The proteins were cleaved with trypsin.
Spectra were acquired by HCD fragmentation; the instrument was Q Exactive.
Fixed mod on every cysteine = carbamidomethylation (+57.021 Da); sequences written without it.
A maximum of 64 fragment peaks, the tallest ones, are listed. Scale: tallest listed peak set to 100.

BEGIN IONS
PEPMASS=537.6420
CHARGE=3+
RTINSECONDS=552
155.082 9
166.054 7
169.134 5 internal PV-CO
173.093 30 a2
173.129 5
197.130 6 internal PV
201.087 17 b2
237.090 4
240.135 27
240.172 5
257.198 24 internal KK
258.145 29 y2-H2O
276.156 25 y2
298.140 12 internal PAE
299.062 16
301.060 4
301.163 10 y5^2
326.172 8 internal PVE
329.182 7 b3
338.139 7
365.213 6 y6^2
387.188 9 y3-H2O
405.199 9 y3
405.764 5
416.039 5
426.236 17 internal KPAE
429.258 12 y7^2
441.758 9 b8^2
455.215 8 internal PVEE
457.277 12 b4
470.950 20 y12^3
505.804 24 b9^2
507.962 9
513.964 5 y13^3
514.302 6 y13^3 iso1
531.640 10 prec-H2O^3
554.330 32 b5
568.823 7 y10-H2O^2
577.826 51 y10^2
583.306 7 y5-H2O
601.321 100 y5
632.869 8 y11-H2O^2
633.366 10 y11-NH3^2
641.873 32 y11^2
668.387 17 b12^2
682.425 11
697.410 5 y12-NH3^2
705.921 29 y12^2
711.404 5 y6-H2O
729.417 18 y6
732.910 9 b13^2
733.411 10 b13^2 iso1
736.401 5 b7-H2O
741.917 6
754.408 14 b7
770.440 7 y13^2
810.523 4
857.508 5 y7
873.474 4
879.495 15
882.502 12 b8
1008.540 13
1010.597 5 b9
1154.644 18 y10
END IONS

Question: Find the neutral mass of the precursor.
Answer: Mass (neutral) 1609.904 Da, computed as (m/z − 1.00728) × 3.

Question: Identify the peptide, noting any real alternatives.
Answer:
  AEKKPAEKKPVEEK (very strong)